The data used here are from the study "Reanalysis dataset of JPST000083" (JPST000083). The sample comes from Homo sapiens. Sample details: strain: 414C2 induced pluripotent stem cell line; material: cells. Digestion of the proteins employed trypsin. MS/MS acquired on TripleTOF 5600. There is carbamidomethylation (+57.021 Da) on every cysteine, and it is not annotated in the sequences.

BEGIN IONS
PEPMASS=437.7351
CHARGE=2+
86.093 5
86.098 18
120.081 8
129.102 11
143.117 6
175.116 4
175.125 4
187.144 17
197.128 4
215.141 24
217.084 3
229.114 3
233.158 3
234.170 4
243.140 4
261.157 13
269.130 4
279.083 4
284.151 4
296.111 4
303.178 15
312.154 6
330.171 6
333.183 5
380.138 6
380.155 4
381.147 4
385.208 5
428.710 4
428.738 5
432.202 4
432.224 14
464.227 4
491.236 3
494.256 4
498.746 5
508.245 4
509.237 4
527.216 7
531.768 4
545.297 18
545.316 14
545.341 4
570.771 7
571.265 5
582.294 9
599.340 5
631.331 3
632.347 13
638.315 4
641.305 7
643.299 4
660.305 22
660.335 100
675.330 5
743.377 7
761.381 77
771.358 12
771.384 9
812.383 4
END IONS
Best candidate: LTDLEQR
Probability: 99%
Lower-ranked matches: none
Chemical formula: C36H63N11O14
Mass error: +0.1 ppm
Bonds covered: 6 of 6
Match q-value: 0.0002
Protein: 1-phosphatidylinositol 4,5-bisphosphate phosphodiesterase gamma-1 (PLCG1, P19174)
Neutral mass: 873.456 Da
Order not shown by the fragments: none
Assignments:
175.116 y1
303.178 y2
432.224 y3
545.297 y4
660.335 y5
761.381 y6
215.141 b2
330.171 b3
643.299 y5-NH3
743.377 y6-H2O
197.128 b2-H2O
312.154 b3-H2O
187.144 a2
428.738 p-H2O(2+)
217.084 int. TD
86.098 imm(L/I)